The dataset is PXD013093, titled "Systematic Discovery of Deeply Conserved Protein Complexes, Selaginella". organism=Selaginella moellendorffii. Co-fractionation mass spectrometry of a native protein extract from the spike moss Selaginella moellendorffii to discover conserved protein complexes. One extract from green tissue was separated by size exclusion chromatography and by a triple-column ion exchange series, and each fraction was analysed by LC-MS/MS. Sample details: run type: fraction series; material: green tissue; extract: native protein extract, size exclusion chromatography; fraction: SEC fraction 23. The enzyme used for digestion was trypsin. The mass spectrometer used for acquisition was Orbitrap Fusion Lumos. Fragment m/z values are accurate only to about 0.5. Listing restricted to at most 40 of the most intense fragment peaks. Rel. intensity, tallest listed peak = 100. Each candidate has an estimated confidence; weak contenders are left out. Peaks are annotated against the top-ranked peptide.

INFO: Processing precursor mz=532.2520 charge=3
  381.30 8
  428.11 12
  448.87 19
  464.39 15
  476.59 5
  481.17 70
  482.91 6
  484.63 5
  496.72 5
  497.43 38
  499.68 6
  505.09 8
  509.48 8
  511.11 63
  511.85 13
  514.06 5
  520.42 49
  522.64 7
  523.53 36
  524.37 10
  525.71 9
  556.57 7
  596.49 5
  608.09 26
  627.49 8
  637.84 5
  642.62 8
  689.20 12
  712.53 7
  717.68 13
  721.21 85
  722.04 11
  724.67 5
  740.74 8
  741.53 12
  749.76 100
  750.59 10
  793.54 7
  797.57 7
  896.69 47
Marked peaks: 627.49 y5 | 741.53 y6 +N | 608.09 y10++ | 448.87 y11+++ +E | 721.21 y12++ +P | 481.17 y12+++ | 749.76 y13++ +G | 381.30 b4 | 596.49 b6 +SK | 428.11 b8++ +EE
Best match: PGPESKEENVYM(ox)AK
Match probability: 0.99
Modified residues: oxidation on M12
Formula: C68H107N17O25S
Explained intensity: 44%
Bonds covered: 7 of 13
From protein: 14-3-3 domain-containing protein (SELMODRAFT_229825, D8QPI4)
Position in protein: 2-15
Species: Selaginella moellendorffii